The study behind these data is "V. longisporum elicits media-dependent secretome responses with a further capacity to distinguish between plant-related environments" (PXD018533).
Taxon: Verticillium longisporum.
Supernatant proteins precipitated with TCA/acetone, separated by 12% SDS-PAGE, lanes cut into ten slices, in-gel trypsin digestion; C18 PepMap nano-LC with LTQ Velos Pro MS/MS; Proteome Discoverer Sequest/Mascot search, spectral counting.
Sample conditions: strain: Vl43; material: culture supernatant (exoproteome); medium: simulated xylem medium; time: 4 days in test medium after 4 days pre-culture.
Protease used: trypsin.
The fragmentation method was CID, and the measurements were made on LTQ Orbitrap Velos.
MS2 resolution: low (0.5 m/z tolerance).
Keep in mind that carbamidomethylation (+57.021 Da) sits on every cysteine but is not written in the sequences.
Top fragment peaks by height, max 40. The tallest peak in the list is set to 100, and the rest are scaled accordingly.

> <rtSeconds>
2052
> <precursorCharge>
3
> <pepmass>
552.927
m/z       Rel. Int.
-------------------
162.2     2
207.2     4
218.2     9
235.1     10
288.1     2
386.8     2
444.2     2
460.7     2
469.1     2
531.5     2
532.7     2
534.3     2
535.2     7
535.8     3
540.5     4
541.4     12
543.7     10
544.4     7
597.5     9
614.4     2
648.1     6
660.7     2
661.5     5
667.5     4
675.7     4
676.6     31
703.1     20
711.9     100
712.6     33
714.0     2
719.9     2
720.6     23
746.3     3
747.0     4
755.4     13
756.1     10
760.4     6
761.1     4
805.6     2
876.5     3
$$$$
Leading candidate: FSAGTYEEWRPDAK - very high, 99%
PTMs: none | Calculated mass: 1655.7580 Da | Bond coverage: 7 of 13 | Order not shown by the fragments: F1-S2, Y6-E8, W9-R10, P11-D12, A13-K14
Peak annotations: y2 at 218.2; y6++ at 386.8; y9++ at 597.5; y10++ at 648.1; y11++ at 676.6; y12++ at 711.9; b2 at 235.1; b10++ at 614.4; b12++ at 720.6; y12-H2O++ at 703.1; b3-H2O at 288.1; a2 at 207.2; y13++ or y6-NH3 at 755.4